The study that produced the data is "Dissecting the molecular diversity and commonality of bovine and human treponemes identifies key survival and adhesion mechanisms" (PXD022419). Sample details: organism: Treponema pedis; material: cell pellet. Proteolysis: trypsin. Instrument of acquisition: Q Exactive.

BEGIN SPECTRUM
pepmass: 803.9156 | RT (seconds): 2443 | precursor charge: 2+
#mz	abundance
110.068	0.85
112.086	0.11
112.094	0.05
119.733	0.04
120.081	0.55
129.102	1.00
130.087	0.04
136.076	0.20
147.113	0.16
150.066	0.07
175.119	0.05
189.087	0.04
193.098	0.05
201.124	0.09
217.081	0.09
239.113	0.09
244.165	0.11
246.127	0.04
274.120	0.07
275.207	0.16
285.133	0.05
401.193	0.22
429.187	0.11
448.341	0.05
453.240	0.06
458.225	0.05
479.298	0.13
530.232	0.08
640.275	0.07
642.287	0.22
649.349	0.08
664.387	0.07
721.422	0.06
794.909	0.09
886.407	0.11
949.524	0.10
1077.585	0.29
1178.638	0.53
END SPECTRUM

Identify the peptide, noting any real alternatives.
{"GSFHTGALDLEGFKK": 0.99}

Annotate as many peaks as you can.
- y1-H2O, 129.102
- imm(H), 110.068
- imm(F), 120.081
- y11, 1178.638
- y10, 1077.585
- a4, 401.193
- y2, 275.207
- y1, 147.113
- y4, 479.298
- b9, 886.407
- b4, 429.187
- y8, 949.524
- precursor-H2O 2+, 794.909
- internal HT, 239.113
- y12-H2O 2+, 649.349
- b5, 530.232
- b3-H2O, 274.120
- b7-H2O, 640.275
- y6, 721.422
- internal FH, 285.133
- y1-NH3, 130.087

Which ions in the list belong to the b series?
b4, b5 and b9.

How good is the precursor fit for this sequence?
Calculated m/z 803.9148 implies an error of +1.0 ppm.

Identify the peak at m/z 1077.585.
At m/z 1077.585 the ion is y10, which denotes the last 10 residues (GALDLEGFKK), charge 1+.